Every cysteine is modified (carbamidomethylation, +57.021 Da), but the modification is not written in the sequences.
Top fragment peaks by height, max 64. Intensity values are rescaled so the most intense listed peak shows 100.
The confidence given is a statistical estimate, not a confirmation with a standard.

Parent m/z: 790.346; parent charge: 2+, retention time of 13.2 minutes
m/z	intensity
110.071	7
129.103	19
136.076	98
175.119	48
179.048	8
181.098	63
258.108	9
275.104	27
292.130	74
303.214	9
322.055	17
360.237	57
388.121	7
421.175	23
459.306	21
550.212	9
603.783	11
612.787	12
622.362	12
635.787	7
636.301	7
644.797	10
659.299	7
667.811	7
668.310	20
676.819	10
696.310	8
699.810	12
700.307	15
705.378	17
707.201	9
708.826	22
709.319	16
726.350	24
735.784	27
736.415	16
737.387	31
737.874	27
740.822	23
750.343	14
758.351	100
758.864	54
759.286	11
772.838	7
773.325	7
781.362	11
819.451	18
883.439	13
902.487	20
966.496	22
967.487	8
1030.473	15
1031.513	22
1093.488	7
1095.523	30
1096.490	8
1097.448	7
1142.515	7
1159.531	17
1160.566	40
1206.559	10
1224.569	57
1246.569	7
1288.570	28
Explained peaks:
175.119: y1
303.214: y2
360.237: y3
459.306: y4
622.362: y5
736.415: y6
883.439: y7
1030.473: y8
1159.531: y9
1288.570: y10
644.797: y10++
708.826: y11++
292.130: b2
421.175: b3
550.212: b4
819.451: y7-CH4SO
1095.523: y9-CH4SO
1142.515: y9-NH3
1224.569: y10-CH4SO
612.787: y10-CH4SO++
635.787: y10-H2O++
676.819: y11-CH4SO++
699.810: y11-H2O++
700.307: y11-NH3++
275.104: b2-NH3
758.351: p-CH4SO++
136.076: immonium Y
Possible sequences: {"YQEEM[Oxidation]M[Oxidation]NYVGKR": 0.99}
Elemental formula: C66H102N18O23S2
Calculated mass: 1578.6807 Da
From protein: High mobility group protein B4 (HMGB4, Q8WW32)
Location: 71-82
Precursor neutral mass: 1578.677 Da
Order not shown by the fragments: none

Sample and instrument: The sample derives from Homo sapiens. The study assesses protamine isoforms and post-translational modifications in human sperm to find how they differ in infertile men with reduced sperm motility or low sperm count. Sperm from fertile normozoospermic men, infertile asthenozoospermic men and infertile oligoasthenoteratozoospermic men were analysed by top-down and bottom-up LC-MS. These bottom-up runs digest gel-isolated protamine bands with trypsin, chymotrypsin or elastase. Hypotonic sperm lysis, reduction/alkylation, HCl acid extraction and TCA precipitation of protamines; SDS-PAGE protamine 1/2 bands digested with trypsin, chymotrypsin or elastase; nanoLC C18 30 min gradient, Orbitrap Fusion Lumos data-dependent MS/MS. Protein cleavage by trypsin. Note that the instrument was Orbitrap Fusion Lumos.